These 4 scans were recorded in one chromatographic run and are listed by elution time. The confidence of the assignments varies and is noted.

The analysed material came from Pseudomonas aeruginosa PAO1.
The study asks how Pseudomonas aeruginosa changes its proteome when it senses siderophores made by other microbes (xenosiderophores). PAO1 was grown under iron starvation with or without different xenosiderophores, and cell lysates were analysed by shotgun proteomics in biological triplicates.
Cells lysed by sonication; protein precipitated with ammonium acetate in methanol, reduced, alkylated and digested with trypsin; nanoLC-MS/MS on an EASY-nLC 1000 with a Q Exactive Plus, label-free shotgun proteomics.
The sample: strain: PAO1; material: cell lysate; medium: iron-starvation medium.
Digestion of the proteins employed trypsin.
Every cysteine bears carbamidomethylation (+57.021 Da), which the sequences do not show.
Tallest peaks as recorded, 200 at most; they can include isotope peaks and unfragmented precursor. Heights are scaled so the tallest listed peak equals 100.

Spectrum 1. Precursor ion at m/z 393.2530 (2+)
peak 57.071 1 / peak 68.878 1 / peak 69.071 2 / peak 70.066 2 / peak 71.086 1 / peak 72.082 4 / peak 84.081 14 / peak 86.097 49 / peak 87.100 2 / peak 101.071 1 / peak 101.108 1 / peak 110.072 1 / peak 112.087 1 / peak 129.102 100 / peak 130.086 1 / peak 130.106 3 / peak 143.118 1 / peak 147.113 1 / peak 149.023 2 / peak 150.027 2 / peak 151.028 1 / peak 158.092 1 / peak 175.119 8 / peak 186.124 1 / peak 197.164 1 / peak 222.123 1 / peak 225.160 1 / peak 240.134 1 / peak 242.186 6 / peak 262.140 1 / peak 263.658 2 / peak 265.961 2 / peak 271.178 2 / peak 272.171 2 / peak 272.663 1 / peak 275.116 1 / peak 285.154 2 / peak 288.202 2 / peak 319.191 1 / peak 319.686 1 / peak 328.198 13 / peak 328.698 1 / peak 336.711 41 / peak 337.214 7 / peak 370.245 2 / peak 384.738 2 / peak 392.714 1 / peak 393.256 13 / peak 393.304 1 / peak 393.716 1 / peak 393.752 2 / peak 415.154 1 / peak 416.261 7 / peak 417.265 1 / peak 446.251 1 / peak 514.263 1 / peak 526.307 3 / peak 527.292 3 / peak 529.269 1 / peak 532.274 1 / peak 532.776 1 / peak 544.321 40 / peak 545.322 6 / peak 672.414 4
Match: unassigned
Observed mass: 784.491 Da

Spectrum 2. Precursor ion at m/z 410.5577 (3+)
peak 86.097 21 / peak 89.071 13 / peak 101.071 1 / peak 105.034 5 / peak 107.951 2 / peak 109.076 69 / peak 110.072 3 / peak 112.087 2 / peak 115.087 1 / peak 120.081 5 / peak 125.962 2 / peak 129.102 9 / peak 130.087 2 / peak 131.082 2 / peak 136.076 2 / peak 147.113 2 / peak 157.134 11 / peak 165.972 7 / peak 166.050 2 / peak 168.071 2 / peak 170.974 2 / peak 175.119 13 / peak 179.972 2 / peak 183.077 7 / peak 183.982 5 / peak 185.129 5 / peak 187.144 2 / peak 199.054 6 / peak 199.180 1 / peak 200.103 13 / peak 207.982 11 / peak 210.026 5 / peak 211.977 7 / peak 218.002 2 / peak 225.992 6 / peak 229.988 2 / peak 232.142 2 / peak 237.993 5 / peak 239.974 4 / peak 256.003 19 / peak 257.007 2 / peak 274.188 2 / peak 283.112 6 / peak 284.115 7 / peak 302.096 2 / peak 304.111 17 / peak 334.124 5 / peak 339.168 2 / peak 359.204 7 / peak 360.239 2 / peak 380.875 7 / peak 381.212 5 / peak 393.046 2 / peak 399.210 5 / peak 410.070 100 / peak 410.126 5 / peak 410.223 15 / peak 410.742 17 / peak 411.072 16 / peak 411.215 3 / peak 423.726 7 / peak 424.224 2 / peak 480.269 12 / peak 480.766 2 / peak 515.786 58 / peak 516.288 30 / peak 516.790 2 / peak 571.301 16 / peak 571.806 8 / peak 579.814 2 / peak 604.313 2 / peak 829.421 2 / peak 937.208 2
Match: AQAIETVRGER
Assignment confidence: strong
Monoisotopic mass: 1228.6524 Da
Precursor error: -0.9 ppm
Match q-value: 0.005
Source protein: Glucans biosynthesis glucosyltransferase H (opgH, Q9HUA6)
Location: 774-784
Observed mass: 1228.651 Da
Peak labels:
175.119	y1+
359.204	y6++
423.726	y7++
480.269	y8++
515.786	y9++
579.814	y10++
200.103	b2+
829.421	y7-NH3+
571.301	y10-NH3++
183.077	b2-NH3+
86.097	immonium L/I
101.071	immonium Q
112.087	immonium R-NH3
424.224	y7++ 13C
480.766	y8++ 13C
516.288	y9++ 13C
516.790	y9++ 13C2
571.806	y10-NH3++ 13C

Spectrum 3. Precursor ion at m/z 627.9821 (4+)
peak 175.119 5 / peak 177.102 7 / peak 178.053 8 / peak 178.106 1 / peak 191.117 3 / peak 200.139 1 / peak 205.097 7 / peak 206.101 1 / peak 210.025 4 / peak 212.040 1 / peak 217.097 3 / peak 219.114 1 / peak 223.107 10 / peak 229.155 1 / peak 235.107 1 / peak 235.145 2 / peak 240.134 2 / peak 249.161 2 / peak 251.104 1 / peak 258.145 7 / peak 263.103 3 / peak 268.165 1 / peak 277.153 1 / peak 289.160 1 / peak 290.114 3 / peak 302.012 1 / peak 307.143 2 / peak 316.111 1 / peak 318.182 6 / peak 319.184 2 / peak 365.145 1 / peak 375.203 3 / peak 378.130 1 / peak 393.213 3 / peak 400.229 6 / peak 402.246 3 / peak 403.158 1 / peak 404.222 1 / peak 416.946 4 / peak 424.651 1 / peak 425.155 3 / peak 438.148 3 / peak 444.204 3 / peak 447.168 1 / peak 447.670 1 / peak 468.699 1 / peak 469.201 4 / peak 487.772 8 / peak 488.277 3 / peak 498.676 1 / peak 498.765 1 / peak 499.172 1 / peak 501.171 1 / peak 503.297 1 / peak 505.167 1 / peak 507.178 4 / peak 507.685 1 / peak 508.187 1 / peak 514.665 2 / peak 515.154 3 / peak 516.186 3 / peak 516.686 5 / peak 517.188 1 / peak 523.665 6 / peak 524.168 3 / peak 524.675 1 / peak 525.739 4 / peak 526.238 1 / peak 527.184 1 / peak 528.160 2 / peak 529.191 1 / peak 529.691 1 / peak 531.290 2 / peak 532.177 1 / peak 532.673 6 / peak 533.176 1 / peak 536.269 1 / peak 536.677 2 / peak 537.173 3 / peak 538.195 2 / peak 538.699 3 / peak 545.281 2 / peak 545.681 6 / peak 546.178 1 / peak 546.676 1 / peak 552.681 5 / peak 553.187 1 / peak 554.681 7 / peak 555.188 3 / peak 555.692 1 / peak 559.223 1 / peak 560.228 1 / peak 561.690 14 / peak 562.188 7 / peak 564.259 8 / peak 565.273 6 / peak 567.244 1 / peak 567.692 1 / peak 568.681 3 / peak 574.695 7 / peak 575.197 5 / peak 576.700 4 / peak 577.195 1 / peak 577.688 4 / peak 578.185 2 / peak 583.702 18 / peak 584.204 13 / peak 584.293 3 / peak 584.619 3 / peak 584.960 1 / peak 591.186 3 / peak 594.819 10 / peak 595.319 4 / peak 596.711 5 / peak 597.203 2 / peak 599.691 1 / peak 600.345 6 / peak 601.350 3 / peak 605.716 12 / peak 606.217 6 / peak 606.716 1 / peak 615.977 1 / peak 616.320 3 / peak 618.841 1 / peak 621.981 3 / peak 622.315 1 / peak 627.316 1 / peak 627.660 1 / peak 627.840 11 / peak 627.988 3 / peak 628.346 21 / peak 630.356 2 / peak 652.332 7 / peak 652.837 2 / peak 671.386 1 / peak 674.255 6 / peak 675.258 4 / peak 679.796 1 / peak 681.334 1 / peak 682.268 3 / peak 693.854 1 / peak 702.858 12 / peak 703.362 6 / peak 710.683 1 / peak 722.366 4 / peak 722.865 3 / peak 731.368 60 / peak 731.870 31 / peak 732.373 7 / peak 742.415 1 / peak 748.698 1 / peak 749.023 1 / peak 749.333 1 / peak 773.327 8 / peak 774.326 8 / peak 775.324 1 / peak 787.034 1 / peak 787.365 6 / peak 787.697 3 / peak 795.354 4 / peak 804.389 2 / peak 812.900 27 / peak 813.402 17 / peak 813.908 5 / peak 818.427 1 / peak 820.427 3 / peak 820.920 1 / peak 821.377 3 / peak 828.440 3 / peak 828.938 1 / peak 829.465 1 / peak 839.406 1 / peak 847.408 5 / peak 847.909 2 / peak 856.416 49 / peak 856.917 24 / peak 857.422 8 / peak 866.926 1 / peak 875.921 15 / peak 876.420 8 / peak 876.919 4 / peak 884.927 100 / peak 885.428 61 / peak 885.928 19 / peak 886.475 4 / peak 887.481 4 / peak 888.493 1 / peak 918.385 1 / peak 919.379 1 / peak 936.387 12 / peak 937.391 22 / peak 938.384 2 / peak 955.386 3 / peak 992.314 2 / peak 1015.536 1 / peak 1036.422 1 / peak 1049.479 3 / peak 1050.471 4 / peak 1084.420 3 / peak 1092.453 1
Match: no peptide assigned
Observed mass: 2507.899 Da

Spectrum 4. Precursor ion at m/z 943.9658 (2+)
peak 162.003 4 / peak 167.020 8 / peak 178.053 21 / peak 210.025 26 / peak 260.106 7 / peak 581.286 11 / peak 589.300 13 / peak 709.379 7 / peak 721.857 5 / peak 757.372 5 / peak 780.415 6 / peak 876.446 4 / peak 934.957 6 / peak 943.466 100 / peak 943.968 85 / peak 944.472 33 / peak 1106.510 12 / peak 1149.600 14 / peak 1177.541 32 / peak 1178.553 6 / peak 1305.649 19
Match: no reliable match
Observed mass: 1885.917 Da